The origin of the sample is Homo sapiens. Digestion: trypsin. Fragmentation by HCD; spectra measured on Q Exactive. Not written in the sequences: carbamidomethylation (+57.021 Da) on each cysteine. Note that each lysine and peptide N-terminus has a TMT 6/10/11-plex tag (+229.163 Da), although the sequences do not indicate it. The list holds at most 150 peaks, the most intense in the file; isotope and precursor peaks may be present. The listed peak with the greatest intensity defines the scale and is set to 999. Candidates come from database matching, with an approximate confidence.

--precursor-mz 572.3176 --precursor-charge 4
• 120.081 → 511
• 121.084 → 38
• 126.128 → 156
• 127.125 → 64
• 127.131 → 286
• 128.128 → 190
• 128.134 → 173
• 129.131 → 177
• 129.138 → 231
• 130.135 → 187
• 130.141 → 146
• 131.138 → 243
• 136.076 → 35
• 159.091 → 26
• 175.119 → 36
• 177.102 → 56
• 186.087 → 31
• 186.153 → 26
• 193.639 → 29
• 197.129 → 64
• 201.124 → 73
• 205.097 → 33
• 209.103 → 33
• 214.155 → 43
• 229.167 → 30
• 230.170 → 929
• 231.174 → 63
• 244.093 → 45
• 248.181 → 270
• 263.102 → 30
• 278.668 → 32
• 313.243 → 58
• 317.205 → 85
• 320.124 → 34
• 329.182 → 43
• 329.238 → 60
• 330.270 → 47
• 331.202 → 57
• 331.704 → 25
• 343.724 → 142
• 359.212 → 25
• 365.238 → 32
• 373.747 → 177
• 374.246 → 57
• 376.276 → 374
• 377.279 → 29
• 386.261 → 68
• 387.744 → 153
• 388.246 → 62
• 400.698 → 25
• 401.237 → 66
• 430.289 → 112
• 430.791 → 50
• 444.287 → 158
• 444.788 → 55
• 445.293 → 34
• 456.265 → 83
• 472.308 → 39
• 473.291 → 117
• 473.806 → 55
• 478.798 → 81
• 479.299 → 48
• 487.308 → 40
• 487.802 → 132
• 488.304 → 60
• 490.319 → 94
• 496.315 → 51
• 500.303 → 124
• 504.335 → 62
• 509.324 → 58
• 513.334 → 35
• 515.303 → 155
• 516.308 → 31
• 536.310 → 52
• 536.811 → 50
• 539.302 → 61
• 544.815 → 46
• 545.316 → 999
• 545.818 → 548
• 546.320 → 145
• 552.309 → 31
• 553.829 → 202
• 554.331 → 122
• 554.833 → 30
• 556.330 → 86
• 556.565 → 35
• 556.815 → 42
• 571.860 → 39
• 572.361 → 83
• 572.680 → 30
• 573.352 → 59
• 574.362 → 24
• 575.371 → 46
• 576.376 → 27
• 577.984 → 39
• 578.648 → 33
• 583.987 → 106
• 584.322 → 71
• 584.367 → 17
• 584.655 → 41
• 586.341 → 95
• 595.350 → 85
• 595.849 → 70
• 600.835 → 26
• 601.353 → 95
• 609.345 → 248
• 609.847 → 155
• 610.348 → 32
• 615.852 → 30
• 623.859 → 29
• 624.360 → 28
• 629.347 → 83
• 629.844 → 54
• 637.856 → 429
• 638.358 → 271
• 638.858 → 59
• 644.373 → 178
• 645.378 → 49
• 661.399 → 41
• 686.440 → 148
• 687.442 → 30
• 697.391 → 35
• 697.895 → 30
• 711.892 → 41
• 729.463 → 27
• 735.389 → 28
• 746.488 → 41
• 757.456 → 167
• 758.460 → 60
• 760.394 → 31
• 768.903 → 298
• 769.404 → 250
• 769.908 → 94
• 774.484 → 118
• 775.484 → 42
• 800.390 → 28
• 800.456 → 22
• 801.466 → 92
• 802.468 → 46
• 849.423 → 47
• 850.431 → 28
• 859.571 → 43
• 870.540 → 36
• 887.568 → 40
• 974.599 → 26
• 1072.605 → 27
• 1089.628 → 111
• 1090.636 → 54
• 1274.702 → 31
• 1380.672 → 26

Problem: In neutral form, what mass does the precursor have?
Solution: Multiplying (m/z − 1.00728) by 4 gives a neutral mass of 2285.241 Da.

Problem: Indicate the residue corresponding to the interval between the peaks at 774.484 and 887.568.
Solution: Observed difference: 113.084. Matching residue: leucine or isoleucine (L/I). Residue mass: 113.084.

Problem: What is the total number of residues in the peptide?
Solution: 16 residues long.

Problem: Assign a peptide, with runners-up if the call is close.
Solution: RFGALLSDQGFDLM[Oxidation]NK
Confidence: highly likely

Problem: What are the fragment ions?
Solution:
376.28	y1
490.32	y2
193.64	b1^2
661.40	b4
331.20	b4^2
774.48	b5
387.74	b5^2
887.57	b6
444.29	b6^2
974.60	b7
487.80	b7^2
1089.63	b8
545.32	b8^2
609.35	b9^2
1274.70	b10
637.86	b10^2
768.90	b12^2
472.31	y2-18
473.29	y2-17
573.35	y3-64
686.44	y4-64
801.47	y5-64
644.37	b4-17
757.46	b5-17
870.54	b6-17
478.80	b7-18^2
1072.61	b8-17
536.31	b8-18^2
600.84	b9-17^2
629.35	b10-17^2
760.39	b12-17^2
746.49	a5
859.57	a6
177.10	int FG-28
186.09	int QG
201.12	int LS
205.10	int FG
244.09	int DQ
263.10	int FD
320.12	int GFD
120.08	F immonium
230.17	whole tag
126.13	reporter ion
127.13	reporter ion
127.13	reporter ion
128.13	reporter ion
128.13	reporter ion
129.13	reporter ion
129.14	reporter ion
130.14	reporter ion
130.14	reporter ion
131.14	reporter ion
121.08	F immonium iso1
231.17	whole tag iso1
331.70	b4^2 iso1
377.28	y1 iso1
388.25	b5^2 iso1
444.79	b6^2 iso1
445.29	b6^2 iso2
479.30	b7-18^2 iso1
488.30	b7^2 iso1
536.81	b8-18^2 iso1
545.82	b8^2 iso1
546.32	b8^2 iso2
609.85	b9^2 iso1
610.35	b9^2 iso2
629.84	b10-17^2 iso1
638.36	b10^2 iso1
638.86	b10^2 iso2
645.38	b4-17 iso1
687.44	y4-64 iso1
758.46	b5-17 iso1
769.40	b12^2 iso1
769.91	b12^2 iso2
775.48	b5 iso1
802.47	y5-64 iso1
1090.64	b8 iso1